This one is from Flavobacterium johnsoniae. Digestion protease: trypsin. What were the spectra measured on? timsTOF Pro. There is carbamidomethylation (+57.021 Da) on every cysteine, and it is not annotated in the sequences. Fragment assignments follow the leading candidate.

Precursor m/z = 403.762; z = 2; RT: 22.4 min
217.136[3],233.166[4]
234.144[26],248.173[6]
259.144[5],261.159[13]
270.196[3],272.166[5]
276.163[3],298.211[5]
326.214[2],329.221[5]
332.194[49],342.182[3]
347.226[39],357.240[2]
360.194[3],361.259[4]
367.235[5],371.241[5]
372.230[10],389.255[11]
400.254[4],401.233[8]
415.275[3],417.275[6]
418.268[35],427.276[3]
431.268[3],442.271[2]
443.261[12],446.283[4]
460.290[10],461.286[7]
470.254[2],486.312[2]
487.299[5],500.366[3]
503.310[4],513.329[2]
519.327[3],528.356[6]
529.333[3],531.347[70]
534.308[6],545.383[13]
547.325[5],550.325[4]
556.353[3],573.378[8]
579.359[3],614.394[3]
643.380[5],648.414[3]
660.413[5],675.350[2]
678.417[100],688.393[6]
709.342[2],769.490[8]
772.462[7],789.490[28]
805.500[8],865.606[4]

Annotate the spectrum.
* 233.166 = internal FL-28
* 234.144 = y2
* 248.173 = a2
* 259.144 = b2-17
* 261.159 = internal FL
* 298.211 = internal LAL
* 329.221 = y3-18
* 332.194 = internal FLA
* 347.226 = y3
* 361.259 = a3
* 371.241 = b3-18
* 372.230 = b3-17
* 389.255 = b3
* 400.254 = y4-18
* 401.233 = y4-17
* 418.268 = y4
* 443.261 = b4-17
* 460.290 = b4
* 531.347 = y5
* 545.383 = a5
* 556.353 = b5-17
* 573.378 = b5
* 643.380 = b6-17
* 660.413 = b6
* 678.417 = y6

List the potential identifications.
KFLALSK, very strong

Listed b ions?
b3, b4, b5 and b6.

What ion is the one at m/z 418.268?
The peak at m/z 418.268 is the ion y4, which here means the last 4 residues (ALSK), charge 1+.

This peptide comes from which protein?
Uncharacterized protein (SAMN05444388_11124, A0A1M5T826), residues 404 to 410.

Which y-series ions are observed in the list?
y2, y3, y4, y5 and y6.